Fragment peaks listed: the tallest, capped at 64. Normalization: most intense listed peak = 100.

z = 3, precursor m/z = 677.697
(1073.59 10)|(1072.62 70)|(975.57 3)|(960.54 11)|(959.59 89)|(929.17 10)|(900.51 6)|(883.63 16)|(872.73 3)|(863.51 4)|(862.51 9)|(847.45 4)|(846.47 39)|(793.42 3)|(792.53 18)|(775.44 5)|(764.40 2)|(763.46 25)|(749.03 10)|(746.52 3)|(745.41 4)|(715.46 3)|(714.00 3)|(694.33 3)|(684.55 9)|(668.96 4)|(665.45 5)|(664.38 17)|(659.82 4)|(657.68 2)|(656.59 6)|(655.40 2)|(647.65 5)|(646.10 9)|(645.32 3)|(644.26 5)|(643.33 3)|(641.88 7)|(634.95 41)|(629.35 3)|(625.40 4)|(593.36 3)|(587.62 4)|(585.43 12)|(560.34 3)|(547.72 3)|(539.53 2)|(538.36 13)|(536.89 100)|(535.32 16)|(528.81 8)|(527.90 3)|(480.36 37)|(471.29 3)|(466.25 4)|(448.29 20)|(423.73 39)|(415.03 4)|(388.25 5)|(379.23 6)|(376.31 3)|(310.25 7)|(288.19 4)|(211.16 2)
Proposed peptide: (tmt)-QDSSQAIPLVVESC(cam)IR 0.99
Mods: a TMT 6/10/11-plex tag on the N-terminus and carbamidomethylation on C14 | Molecular formula: C83[13C]4H148N23[15N]O29S | Share of listed intensity explained: 80% | Bond coverage: 12 of 15 | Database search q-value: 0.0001 | Taxon: Homo sapiens | Precursor neutral mass: 2030.069 Da
Labelled peaks:
(1073.59 10) = y9 iso1|(1072.62 70) = y9|(975.57 3) = y8|(960.54 11) = b7 iso1|(959.59 89) = b7|(929.17 10) = b15^2|(900.51 6) = none|(883.63 16) = none|(872.73 3) = none|(863.51 4) = none|(862.51 9) = y7|(847.45 4) = b6 iso1|(846.47 39) = b6|(793.42 3) = none|(792.53 18) = b13^2|(775.44 5) = b5|(764.40 2) = y6 iso1|(763.46 25) = y6|(749.03 10) = b12^2|(746.52 3) = none|(745.41 4) = y6-H2O|(715.46 3) = none|(714.00 3) = none|(694.33 3) = none|(684.55 9) = b11^2|(668.96 4) = none|(665.45 5) = y5 iso1|(664.38 17) = y5|(659.82 4) = none|(657.68 2) = none|(656.59 6) = none|(655.40 2) = none|(647.65 5) = none|(646.10 9) = none|(645.32 3) = none|(644.26 5) = none|(643.33 3) = none|(641.88 7) = none|(634.95 41) = b10^2|(629.35 3) = none|(625.40 4) = none|(593.36 3) = y10^2|(587.62 4) = none|(585.43 12) = b9^2|(560.34 3) = b3|(547.72 3) = none|(539.53 2) = none|(538.36 13) = none|(536.89 100) = y9^2|(535.32 16) = y4|(528.81 8) = b8^2|(527.90 3) = none|(480.36 37) = b7^2|(471.29 3) = none|(466.25 4) = none|(448.29 20) = y3|(423.73 39) = b6^2|(415.03 4) = none|(388.25 5) = none|(379.23 6) = none|(376.31 3) = none|(310.25 7) = none|(288.19 4) = y2|(211.16 2) = none

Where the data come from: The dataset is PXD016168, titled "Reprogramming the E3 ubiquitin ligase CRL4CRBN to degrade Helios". The sample was obtained from Homo sapiens. Conditions of this sample: run type: fraction series; strain: Jurkat; material: cells; health: T-cell acute lymphoblastic leukemia cell line; time: 4 hours; tmt channels: vehicle (DMSO) x3, ALV1 1 µM, ALV2 1 µM; fraction: 14. The proteins underwent trypsin digestion. Peptides were fragmented with CID and the spectra were recorded on Orbitrap Fusion Lumos. Fragment masses are of low resolution, good to about 0.5 m/z.